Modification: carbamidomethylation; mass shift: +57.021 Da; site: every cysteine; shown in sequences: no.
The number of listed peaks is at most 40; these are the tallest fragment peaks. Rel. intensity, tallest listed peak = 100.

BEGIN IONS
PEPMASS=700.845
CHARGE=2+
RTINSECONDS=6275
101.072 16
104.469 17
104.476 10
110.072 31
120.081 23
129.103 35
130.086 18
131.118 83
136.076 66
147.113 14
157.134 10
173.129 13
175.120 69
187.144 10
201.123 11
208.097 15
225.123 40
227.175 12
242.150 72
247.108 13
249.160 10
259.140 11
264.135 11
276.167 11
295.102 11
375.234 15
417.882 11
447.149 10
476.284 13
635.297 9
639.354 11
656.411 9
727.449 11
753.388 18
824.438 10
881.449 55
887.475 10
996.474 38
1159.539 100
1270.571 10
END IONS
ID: IQYDGANYTVTR 99%
Calculated monoisotopic mass: 1399.6732 Da
From protein: Flagellar hook-associated protein 1 (flgK, A0ABR4REF5)
Position in protein: 365-376
Order not fixed by the main ion series: I1-Q2
Fragment assignments: 101.07 = immonium Q, 136.08 = immonium Y, 173.13 = TV-CO internal, 175.12 = y1, 201.12 = TV internal, 225.12 = b2-NH3, 242.15 = b2, 259.14 = y2-NH3, 276.17 = y2, 375.23 = y3, 476.28 = y4, 635.30 = y11-H2O^2, 639.35 = y5, 753.39 = y6, 824.44 = y7, 881.45 = y8, 996.47 = y9, 1159.54 = y10, 1270.57 = y11-NH3

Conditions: Species sampled: Bordetella bronchiseptica. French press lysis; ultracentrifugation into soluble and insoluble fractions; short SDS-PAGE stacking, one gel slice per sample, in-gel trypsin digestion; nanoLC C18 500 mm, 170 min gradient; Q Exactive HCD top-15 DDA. Sample details: material: cells; medium: Stainer-Scholte medium. enzyme=trypsin. MS used: Q Exactive.